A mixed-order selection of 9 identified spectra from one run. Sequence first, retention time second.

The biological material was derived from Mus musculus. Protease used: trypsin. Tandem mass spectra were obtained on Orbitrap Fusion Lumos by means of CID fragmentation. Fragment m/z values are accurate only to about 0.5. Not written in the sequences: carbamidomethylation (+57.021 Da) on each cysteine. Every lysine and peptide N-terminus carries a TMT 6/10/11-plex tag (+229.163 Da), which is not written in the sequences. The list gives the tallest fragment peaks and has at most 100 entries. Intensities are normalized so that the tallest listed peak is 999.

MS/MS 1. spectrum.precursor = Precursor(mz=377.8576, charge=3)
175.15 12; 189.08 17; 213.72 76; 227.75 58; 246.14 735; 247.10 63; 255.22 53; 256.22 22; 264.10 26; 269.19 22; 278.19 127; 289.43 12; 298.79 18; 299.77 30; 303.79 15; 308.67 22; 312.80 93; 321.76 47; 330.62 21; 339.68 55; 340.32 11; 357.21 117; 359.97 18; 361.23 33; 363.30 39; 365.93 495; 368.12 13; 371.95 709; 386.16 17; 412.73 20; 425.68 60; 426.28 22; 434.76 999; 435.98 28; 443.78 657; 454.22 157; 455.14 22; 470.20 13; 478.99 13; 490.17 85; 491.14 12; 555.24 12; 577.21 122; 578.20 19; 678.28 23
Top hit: SHTSEDAR
Confidence in the match: 0.99
Alternative assignments: none in contention
Marked peaks: 246.14 = y2, 361.23 = y3, 490.17 = y4, 577.21 = y5, 678.28 = y6, 339.68 = y6^2, 454.22 = b2, 227.75 = b2^2, 278.19 = b3^2, 321.76 = b4^2, 443.78 = b6^2, 330.62 = y6-H2O^2, 312.80 = b4-H2O^2, 434.76 = b6-H2O^2, 426.28 = a2, 371.95 = precursor-H2O^3, 455.14 = b2 M+1, 491.14 = y4 M+1, 578.20 = y5 M+1
Recorded at 8.0 min

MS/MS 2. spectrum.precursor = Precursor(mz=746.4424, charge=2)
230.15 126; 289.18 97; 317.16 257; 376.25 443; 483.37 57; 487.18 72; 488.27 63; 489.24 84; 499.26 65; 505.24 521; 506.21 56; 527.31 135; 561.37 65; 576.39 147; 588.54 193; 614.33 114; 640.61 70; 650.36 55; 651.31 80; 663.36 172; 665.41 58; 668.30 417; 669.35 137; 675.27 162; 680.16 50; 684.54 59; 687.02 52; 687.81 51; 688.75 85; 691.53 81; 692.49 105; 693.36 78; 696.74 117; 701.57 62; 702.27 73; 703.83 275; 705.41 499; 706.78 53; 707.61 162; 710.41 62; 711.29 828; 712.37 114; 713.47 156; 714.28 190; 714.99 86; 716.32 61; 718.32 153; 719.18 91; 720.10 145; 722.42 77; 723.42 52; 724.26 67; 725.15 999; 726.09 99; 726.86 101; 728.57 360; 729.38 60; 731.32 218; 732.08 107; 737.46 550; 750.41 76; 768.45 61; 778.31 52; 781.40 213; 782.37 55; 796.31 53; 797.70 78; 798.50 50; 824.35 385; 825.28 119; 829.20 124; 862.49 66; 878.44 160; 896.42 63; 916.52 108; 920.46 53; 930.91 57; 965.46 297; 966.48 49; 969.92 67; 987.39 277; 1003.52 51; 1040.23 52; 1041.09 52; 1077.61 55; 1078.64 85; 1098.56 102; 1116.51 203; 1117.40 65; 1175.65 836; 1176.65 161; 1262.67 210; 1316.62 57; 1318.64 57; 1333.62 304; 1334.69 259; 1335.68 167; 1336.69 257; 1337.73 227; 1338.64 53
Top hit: SPLSQSSSLK
Confidence in the match: 0.99
Alternative assignments: none in contention
Marked peaks: 376.25 = y1, 489.24 = y2, 576.39 = y3, 663.36 = y4, 750.41 = y5, 878.44 = y6, 965.46 = y7, 483.37 = y7^2, 1078.64 = y8, 1175.65 = y9, 588.54 = y9^2, 317.16 = b1, 527.31 = b3, 614.33 = b4, 916.52 = b7, 1003.52 = b8, 1116.51 = b9, 1098.56 = b9-H2O, 289.18 = a1, 499.26 = a3, 737.46 = precursor-H2O^2, 966.48 = y7 M+1, 1117.40 = b9 M+1, 1176.65 = y9 M+1
Recorded at 84.2 min

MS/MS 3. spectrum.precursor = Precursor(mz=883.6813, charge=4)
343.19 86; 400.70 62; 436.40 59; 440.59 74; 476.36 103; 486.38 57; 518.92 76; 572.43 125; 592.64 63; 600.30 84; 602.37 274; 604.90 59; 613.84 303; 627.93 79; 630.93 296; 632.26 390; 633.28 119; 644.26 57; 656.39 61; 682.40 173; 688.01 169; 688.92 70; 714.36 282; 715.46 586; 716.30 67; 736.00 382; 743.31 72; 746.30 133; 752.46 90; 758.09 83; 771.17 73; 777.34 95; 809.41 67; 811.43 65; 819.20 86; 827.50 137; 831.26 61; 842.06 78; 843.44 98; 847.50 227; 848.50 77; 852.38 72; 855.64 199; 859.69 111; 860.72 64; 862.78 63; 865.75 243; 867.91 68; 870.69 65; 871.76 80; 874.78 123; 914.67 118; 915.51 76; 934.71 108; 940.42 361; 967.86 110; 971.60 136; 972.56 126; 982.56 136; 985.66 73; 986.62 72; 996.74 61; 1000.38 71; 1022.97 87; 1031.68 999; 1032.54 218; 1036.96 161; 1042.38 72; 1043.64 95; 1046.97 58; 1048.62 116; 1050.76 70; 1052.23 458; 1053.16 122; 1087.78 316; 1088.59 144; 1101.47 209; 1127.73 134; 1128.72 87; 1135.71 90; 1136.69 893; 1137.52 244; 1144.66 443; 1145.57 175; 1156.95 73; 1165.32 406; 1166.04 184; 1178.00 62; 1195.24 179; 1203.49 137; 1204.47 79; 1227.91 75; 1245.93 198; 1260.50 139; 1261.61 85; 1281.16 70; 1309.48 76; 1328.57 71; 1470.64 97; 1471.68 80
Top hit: LPCNPCATTNACDKPIGPCVTNPCVTR
Confidence in the match: 0.99
Alternative assignments: none in contention
Marked peaks: 632.26 = y5, 746.30 = y6, 847.50 = y7, 1203.49 = y10, 602.37 = y10^2, 1260.50 = y11, 630.93 = y11^2, 1470.64 = y13, 736.00 = y13^2, 914.67 = y14^2, 1052.23 = y16^2, 1087.78 = y17^2, 1144.66 = y18^2, 1195.24 = y19^2, 1245.93 = y20^2, 1281.16 = y21^2, 940.42 = y23^3, 343.19 = b1, 600.30 = b3, 714.36 = b4, 811.43 = b5, 971.60 = b6, 1042.38 = b7, 715.46 = b11^2, 1136.69 = b16^2, 1165.32 = b17^2, 1135.71 = y18-H2O^2, 1127.73 = b16-H2O^2, 572.43 = a3 or b8^2, 1031.68 = b14^2 or y25^3, 633.28 = y5 M+1, 848.50 = y7 M+1, 1204.47 = y10 M+1, 1261.61 = y11 M+1, 1471.68 = y13 M+1
Recorded at 131.0 min

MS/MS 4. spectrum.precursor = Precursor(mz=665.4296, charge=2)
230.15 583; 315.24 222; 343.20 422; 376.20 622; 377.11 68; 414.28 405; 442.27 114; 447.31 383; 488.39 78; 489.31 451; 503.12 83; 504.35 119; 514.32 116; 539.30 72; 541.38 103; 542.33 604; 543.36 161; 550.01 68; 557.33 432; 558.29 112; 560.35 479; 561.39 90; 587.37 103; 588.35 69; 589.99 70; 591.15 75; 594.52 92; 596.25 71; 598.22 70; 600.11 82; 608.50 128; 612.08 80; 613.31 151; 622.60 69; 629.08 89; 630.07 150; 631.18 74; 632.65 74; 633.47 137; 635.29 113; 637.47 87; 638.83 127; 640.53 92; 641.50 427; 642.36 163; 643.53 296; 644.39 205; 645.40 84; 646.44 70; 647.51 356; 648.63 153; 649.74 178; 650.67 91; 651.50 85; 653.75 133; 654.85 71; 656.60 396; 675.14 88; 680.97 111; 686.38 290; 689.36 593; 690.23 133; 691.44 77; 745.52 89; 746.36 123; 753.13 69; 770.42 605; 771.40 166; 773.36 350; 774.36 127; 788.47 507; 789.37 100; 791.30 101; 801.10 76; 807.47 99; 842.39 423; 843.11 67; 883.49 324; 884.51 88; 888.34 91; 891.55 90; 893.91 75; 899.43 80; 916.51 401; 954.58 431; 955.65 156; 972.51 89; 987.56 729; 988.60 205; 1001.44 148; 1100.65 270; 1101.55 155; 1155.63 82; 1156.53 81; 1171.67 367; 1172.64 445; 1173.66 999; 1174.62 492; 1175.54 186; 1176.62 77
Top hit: LAQVELAK
Confidence in the match: 0.99
Alternative assignments: none in contention
Marked peaks: 376.20 = y1, 447.31 = y2, 560.35 = y3, 689.36 = y4, 788.47 = y5, 916.51 = y6, 987.56 = y7, 343.20 = b1, 414.28 = b2, 542.33 = b3, 641.50 = b4, 770.42 = b5, 883.49 = b6, 954.58 = b7, 315.24 = a1, 514.32 = a3, 656.60 = precursor-H2O^2, 377.11 = y1 M+1, 561.39 = y3 M+1, 642.36 = b4 M+1, 690.23 = y4 M+1, 789.37 = y5 M+1, 884.51 = b6 M+1, 955.65 = b7 M+1, 988.60 = y7 M+1
Recorded at 123.8 min

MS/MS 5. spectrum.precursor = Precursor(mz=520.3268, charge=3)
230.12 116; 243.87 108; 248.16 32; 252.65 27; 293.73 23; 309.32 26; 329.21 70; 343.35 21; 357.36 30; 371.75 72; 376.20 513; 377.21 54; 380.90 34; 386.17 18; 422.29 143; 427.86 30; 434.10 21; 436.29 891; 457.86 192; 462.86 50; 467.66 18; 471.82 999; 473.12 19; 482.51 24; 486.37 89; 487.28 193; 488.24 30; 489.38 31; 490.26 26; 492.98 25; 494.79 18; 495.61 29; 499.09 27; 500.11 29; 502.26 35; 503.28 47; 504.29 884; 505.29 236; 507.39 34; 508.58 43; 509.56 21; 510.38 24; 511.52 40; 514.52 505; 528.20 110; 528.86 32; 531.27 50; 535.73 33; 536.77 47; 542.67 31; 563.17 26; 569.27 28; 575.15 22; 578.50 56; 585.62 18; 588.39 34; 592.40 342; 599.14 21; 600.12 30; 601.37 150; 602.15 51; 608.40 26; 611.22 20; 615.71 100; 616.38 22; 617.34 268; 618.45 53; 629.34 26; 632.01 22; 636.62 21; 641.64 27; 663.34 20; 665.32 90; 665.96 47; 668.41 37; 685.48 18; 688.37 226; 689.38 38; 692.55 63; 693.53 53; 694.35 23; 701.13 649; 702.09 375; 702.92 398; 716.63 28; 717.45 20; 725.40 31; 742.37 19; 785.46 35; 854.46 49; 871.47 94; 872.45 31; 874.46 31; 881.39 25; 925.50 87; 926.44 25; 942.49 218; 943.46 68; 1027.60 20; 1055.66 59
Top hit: RLSVGEAIQK
Confidence in the match: 0.99
Alternative assignments: none in contention
Marked peaks: 376.20 = y1, 504.29 = y2, 617.34 = y3, 688.37 = y4, 874.46 = y6, 386.17 = b1, 685.48 = b4, 742.37 = b5, 871.47 = b6, 436.29 = b6^2, 942.49 = b7, 471.82 = b7^2, 1055.66 = b8, 528.20 = b8^2, 592.40 = b9^2, 569.27 = b3-NH3, 668.41 = b4-NH3, 925.50 = b7-NH3, 487.28 = y7^2 or y2-NH3, 514.52 = precursor-H2O^3, 377.21 = y1 M+1, 505.29 = y2 M+1, 618.45 = y3 M+1, 689.38 = y4 M+1, 872.45 = b6 M+1, 926.44 = b7-NH3 M+1, 943.46 = b7 M+1
Recorded at 85.8 min

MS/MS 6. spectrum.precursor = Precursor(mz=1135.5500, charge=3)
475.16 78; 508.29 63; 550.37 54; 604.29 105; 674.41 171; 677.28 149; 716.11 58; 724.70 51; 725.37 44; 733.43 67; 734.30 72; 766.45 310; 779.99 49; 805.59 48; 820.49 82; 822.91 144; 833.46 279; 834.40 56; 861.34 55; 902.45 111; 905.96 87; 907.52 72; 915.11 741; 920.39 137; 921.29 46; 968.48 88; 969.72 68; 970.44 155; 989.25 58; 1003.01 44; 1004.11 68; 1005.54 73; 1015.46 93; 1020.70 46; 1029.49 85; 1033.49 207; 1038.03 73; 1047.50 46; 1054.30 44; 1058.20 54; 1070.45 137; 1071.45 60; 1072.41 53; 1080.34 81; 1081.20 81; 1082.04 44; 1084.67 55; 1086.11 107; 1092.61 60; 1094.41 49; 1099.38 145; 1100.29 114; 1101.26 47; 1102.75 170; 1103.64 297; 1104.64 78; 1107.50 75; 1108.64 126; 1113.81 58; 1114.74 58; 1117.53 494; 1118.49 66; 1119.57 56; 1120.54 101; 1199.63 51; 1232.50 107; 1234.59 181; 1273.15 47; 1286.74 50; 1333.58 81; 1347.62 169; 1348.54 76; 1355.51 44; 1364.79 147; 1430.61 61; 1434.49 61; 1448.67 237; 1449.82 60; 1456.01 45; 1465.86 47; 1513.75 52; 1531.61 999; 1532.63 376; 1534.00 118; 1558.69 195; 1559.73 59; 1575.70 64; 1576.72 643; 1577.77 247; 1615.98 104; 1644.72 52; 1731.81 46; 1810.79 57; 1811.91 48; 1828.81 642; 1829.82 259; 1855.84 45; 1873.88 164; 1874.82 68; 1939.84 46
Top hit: GTSSDGVSLSNLTQPSLPTTDQQQEEHYR
Confidence in the match: 0.99
Alternative assignments: none in contention
Marked peaks: 604.29 = y4, 861.34 = y6, 989.25 = y7, 1117.53 = y8, 1232.50 = y9, 1333.58 = y10, 1434.49 = y11, 1531.61 = y12, 766.45 = y12^2, 1644.72 = y13, 822.91 = y13^2, 1731.81 = y14, 1828.81 = y15, 915.11 = y15^2, 1029.49 = y17^2, 1086.11 = y18^2, 1286.74 = y22^2, 1364.79 = y24^2, 677.28 = b5, 734.30 = b6, 833.46 = b7, 920.39 = b8, 1033.49 = b9, 1120.54 = b10, 1234.59 = b11, 1347.62 = b12, 674.41 = b12^2, 1448.67 = b13, 1576.72 = b14, 1873.88 = b17, 1534.00 = b27^2, 1615.98 = b28^2, 1099.38 = y8-H2O, 1810.79 = y15-H2O, 905.96 = y15-H2O^2, 1939.84 = y16-NH3, 902.45 = b8-H2O, 1015.46 = b9-H2O, 1430.61 = b13-H2O, 1558.69 = b14-H2O, 779.99 = b14-H2O^2, 1199.63 = b22-H2O^2, 1005.54 = a9, 970.44 = y16-NH3^2 or y16-H2O^2, 834.40 = b7 M+1, 921.29 = b8 M+1, 1100.29 = y8-H2O M+1, 1118.49 = y8 M+1, 1348.54 = b12 M+1, 1449.82 = b13 M+1, 1532.63 = y12 M+1, 1577.77 = b14 M+1, 1811.91 = y15-H2O M+1, 1829.82 = y15 M+1, 1874.82 = b17 M+1
Recorded at 136.1 min

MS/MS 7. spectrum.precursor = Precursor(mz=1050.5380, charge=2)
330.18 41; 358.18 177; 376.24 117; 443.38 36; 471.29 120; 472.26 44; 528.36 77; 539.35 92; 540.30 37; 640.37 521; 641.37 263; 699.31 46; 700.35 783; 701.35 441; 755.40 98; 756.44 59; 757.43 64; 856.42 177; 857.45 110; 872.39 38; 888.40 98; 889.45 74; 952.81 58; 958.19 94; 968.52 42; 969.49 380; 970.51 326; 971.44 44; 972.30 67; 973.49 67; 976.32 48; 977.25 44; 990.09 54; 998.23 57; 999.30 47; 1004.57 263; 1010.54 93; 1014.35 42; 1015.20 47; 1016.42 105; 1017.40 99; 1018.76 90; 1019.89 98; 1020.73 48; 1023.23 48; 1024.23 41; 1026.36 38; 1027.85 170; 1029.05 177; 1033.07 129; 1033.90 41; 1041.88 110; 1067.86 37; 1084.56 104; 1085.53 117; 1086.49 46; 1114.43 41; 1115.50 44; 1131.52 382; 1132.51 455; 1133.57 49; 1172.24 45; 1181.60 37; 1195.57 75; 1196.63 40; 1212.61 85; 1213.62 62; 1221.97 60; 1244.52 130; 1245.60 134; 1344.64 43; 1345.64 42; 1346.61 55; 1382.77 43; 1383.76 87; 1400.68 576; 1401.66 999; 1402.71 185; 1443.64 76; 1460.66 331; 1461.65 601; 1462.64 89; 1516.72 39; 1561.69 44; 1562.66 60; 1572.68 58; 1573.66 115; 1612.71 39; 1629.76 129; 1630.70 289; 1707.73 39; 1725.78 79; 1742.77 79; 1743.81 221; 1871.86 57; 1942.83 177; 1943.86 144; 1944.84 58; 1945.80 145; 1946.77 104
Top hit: QIGGDGMQDITDTYK
Confidence in the match: 0.99
Alternative assignments: none in contention
Marked peaks: 376.24 = y1, 539.35 = y2, 640.37 = y3, 755.40 = y4, 856.42 = y5, 969.49 = y6, 1084.56 = y7, 1212.61 = y8, 1400.68 = y10, 1572.68 = y12, 1629.76 = y13, 1742.77 = y14, 358.18 = b1, 471.29 = b2, 528.36 = b3, 700.35 = b5, 757.43 = b6, 888.40 = b7, 1016.42 = b8, 1131.52 = b9, 1244.52 = b10, 1345.64 = b11, 1460.66 = b12, 1561.69 = b13, 1195.57 = y8-NH3, 1382.77 = y10-H2O, 1612.71 = y13-NH3, 1725.78 = y14-NH3, 1114.43 = b9-NH3, 1443.64 = b12-NH3, 1707.73 = b14-NH3, 330.18 = a1, 443.38 = a2, 472.26 = b2 M+1, 540.30 = y2 M+1, 641.37 = y3 M+1, 701.35 = b5 M+1, 756.44 = y4 M+1, 857.45 = y5 M+1, 1196.63 = y8-NH3 M+1, 1213.62 = y8 M+1
Recorded at 135.8 min

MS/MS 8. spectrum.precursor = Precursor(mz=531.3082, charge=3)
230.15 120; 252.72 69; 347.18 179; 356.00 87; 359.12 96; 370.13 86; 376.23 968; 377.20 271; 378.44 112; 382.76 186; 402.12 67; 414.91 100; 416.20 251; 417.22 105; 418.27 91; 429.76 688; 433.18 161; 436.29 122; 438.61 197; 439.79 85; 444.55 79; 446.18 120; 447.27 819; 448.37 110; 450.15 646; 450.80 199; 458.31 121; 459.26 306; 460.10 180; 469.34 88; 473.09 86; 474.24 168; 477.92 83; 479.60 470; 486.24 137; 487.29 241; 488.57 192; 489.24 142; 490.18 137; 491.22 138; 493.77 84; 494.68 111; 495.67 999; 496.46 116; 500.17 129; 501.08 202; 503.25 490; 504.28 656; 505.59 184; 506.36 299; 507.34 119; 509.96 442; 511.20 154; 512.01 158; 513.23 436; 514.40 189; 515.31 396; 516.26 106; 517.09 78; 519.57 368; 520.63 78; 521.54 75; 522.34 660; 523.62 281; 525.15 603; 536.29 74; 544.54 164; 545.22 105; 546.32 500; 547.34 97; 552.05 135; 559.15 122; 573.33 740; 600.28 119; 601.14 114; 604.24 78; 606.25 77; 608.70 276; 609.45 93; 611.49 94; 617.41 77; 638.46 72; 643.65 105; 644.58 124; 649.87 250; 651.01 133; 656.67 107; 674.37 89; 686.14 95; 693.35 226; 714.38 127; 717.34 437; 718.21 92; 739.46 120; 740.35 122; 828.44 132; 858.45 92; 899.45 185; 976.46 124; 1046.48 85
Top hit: EELLNAM(+15.99)VAK
Confidence in the match: 0.99
Alternative assignments: none in contention
Marked peaks: 376.23 = y1, 447.27 = y2, 546.32 = y3, 693.35 = y4, 382.76 = y5^2, 617.41 = y9^2, 714.38 = b4, 828.44 = b5, 414.91 = b5^2, 899.45 = b6, 450.15 = b6^2, 1046.48 = b7, 573.33 = a3 or b8^2, 377.20 = y1 M+1, 448.37 = y2 M+1, 547.34 = y3 M+1
Recorded at 117.5 min

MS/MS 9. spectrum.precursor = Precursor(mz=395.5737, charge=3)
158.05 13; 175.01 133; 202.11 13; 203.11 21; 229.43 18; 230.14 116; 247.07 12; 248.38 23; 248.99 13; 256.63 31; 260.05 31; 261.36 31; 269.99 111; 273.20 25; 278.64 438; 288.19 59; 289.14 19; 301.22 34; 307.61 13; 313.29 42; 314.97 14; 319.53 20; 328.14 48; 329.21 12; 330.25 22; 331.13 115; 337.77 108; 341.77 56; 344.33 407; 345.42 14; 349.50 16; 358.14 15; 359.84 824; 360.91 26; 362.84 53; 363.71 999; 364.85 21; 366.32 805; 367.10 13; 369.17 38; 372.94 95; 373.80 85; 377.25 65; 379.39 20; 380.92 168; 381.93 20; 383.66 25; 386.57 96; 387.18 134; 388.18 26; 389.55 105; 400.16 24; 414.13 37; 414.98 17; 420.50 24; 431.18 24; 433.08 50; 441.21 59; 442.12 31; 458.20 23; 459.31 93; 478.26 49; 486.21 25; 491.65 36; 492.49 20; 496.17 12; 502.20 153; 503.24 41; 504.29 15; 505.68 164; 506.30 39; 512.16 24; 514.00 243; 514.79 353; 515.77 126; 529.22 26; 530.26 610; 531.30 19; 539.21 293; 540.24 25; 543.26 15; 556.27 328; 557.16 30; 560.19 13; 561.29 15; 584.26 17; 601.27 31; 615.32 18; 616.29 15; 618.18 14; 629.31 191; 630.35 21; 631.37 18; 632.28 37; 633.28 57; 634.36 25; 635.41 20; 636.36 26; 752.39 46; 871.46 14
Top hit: GATAVPQRR
Confidence in the match: 0.99
Alternative assignments: none in contention
Marked peaks: 175.01 = y1, 331.13 = y2, 556.27 = y4, 278.64 = y4^2, 328.14 = y5^2, 530.26 = b4, 629.31 = b5, 505.68 = b8^2, 539.21 = y4-NH3, 330.25 = a2, 431.18 = a3, 230.14 = y3^2 or b3^2, 363.71 = y6^2 or b6^2, 459.31 = y3 or b3, 389.55 = precursor-H2O^3, 531.30 = b4 M+1, 540.24 = y4-NH3 M+1, 557.16 = y4 M+1, 630.35 = b5 M+1
Recorded at 11.7 min